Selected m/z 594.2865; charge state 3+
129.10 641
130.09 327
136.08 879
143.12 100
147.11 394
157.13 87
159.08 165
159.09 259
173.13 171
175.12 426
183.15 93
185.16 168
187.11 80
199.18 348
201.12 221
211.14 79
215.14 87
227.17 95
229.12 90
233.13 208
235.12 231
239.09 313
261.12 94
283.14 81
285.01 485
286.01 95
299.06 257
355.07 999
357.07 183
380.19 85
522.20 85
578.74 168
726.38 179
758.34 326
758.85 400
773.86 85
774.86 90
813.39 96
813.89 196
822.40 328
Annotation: 147.11 -> y1+ +K, 773.86 -> y12++, 822.40 -> y13++ +P, 235.12 -> b2+ +HP, 522.20 -> b8++, 578.74 -> b9++ +L, 129.10 -> y1-H2O+, 130.09 -> y1-NH3+, 201.12 -> y2-NH3+, 813.39 -> y13-H2O++, 813.89 -> y13-NH3++, 136.08 -> Imm-Y
Peptide call: HPYFYAPELLFFAK + a calcium ion in place of two protons (+37.947 Da) (site open)
P(correct): 30%
Alternatives: none
Observed mass: 1779.838 Da

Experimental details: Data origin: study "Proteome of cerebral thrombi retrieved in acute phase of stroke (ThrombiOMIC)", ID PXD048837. Species sampled: Homo sapiens. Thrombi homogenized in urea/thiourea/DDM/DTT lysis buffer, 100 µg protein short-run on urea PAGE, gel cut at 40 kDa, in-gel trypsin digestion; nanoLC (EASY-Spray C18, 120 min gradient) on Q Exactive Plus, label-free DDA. Conditions of this sample: material: cerebral thrombus; clinical group: acute ischemic stroke with large vessel occlusion; treatment: mechanical thrombectomy; extract: gel portion 130-40 kDa, in-gel tryptic digest. The proteins had been digested by trypsin. How were the ions fragmented? By HCD.